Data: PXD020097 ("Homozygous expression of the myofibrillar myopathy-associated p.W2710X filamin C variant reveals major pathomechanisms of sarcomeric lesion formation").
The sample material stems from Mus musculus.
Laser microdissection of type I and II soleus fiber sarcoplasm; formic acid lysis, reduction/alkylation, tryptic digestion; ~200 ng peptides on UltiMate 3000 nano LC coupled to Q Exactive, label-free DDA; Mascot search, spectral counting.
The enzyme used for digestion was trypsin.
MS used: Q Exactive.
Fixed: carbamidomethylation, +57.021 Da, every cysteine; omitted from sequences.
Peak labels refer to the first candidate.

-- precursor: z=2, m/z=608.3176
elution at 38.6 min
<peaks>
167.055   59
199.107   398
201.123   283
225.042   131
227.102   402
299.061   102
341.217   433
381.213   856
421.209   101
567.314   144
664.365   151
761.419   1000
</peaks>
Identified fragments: int PE-CO at 199.107, a2 at 201.123, int PE at 227.102, y3 at 341.217, y7++ at 381.213, int PEPP at 421.209, y5 at 567.314, y6 at 664.365, y7 at 761.419
Best hit: EVPEPPPEPPK, highly likely
Formula: C56H86N12O18 | Mass error: +1.9 ppm | Intensity explained: 93% | Cleavages seen: 4 of 10 | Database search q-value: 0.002 | Organism: Mus musculus | Residues the ladder does not order: E1-E4, P7-E8, P9-K11